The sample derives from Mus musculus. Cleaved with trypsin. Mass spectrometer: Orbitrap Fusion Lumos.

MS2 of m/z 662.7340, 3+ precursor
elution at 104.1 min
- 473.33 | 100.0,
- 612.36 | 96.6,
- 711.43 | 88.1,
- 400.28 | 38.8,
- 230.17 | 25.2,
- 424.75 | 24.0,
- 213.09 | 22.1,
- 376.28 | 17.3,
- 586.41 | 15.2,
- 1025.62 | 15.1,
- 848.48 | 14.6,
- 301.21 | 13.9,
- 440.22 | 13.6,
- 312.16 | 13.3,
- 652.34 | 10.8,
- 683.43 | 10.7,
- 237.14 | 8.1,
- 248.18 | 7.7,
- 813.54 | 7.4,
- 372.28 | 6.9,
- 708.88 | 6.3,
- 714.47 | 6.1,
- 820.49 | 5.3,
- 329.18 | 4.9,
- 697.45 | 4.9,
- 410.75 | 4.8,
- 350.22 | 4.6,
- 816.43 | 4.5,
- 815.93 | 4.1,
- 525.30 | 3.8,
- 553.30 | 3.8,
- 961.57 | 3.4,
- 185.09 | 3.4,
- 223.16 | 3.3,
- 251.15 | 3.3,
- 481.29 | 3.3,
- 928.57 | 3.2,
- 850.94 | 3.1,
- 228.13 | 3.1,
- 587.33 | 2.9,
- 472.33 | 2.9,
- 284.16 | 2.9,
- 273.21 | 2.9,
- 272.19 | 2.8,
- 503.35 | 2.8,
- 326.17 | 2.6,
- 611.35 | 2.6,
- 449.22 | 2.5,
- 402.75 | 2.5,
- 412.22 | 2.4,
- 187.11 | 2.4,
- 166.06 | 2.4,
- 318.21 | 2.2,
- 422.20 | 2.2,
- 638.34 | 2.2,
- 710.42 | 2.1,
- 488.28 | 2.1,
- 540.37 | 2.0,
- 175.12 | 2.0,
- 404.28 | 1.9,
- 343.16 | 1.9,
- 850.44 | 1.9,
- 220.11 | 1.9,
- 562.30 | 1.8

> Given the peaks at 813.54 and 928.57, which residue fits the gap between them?
The gap is 115.03, which matches aspartate (D), residue mass 115.03.

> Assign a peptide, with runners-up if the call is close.
[+229.1629]-AVPDVHLPDVQLPK[+229.1629] (prob. 99%)

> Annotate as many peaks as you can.
int. PD-CO 185.09; int. PD 213.09; int. HL-CO 223.16; int. VQ 228.13; whole tag 230.17; int. VH 237.14; int. HL 251.15; a1 273.21; b1 301.21; int. VPD 312.16; int. LPD 326.17; int. DVQ 343.16; int. VHL 350.22; a2 372.28; y1 376.28; b2 400.28; b6++ 424.75; int. PDVQ 440.22; int. PDVH 449.22; y2 473.33; b7++ 481.29; int. PDVQL 553.30; int. PDVHL 562.30; y3 586.41; b9++ 587.33; b4 612.36; a5 683.43; y4-NH3 697.45; b5 711.43; y4 714.47; y5 813.54; a6 820.49; b6 848.48; y6 928.57; b7 961.57; y7 1025.62

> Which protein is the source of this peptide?
Periaxin (Prx, O55103), residues 517 to 530.

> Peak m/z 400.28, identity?
m/z 400.28 corresponds to b2, i.e. the first 2 residues (AV), charge 1+.